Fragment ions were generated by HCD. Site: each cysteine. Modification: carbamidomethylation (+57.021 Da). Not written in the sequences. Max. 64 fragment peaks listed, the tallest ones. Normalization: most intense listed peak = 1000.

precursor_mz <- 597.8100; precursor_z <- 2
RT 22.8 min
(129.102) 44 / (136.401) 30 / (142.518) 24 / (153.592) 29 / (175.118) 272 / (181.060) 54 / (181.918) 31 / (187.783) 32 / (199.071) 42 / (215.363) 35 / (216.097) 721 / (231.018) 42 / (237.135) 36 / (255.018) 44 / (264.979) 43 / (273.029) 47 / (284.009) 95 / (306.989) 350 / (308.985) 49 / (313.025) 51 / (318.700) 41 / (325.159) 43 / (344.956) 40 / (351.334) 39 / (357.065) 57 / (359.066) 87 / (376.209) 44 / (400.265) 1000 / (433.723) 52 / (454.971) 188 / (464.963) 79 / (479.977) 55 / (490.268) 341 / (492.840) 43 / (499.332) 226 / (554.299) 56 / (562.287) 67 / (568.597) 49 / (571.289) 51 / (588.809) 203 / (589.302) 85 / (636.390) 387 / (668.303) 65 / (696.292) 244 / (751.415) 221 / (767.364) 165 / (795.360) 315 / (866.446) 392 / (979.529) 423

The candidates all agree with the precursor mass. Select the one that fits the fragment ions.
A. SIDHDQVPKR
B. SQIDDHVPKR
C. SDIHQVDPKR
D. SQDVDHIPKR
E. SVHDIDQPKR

SQIDDHVPKR, candidate B. In terms of matched b and y ions, the counts are 6 for A, 15 for B, 4 for C, 7 for D and 4 for E.

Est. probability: 0.90
Labelled peaks:
mz,ion
175.118,y1+
400.265,y3+
499.332,y4+
636.390,y5+
318.700,y5++
751.415,y6+
376.209,y6++
866.446,y7+
433.723,y7++
979.529,y8+
490.268,y8++
554.299,y9++
216.097,b2+
696.292,b6+
795.360,b7+
199.071,b2-NH3+
767.364,a7+
588.809,precursor-H2O++
589.302,precursor-NH3++
237.135,int HV